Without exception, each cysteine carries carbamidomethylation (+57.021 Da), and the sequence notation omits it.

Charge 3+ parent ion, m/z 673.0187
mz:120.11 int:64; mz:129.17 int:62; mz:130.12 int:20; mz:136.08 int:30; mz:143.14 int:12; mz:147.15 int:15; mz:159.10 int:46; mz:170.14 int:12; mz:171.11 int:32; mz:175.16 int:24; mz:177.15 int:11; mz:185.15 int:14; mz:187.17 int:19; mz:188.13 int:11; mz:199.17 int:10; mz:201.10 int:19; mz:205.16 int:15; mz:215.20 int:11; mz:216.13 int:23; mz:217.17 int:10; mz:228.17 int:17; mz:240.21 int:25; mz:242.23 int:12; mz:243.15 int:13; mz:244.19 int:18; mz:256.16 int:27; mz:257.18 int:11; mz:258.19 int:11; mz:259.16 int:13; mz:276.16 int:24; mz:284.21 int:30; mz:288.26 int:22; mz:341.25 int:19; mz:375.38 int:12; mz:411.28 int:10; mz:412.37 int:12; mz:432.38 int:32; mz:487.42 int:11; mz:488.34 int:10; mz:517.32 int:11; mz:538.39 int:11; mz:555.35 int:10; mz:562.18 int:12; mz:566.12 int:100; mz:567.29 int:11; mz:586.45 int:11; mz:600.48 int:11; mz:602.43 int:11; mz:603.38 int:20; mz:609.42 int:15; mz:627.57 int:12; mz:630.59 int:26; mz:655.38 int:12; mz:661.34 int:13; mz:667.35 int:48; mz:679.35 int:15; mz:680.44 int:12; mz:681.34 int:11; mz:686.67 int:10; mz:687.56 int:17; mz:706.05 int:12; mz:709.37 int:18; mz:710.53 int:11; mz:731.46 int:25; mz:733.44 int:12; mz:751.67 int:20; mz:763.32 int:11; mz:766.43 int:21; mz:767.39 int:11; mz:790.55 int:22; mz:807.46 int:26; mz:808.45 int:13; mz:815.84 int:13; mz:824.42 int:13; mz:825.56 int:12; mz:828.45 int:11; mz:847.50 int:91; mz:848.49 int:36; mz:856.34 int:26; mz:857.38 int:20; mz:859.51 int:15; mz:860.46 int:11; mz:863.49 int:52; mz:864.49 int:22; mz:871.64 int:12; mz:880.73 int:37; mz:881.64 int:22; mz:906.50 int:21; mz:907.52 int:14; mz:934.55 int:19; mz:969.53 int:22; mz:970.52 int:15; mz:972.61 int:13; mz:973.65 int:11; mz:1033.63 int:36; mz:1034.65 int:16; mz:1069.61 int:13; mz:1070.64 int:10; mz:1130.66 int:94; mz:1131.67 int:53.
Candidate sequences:
  EKEEELESALQKLDSLR (prob. 0.99)
PTMs: none | Theoretical neutral mass: 2016.0375 Da | Precursor mass error: -1.6 ppm | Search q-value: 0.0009 | Organism: Exaiptasia diaphana | Neutral mass: 2016.034 Da
Labelled peaks:
| m/z | ion |
|---|---|
| 175.16 | y1 |
| 288.26 | y2 |
| 375.38 | y3 |
| 566.12 | y10++ |
| 603.38 | y5 |
| 630.59 | y11++ |
| 667.35 | prec-H2O+++ |
| 731.46 | y6 |
| 751.67 | y13++ |
| 859.51 | y7 |
| 880.73 | y15++ |
| 972.61 | y8 |
| 1130.66 | y10 |
| 1131.67 | y10 13C |

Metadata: This one is from Exaiptasia diaphana. Experimental condition: material: host tissue fraction (symbionts removed). Cleavage enzyme: trypsin. Spectra were acquired by HCD fragmentation; the instrument was Orbitrap Fusion Lumos. Expect fragment mass errors of up to 0.5 m/z.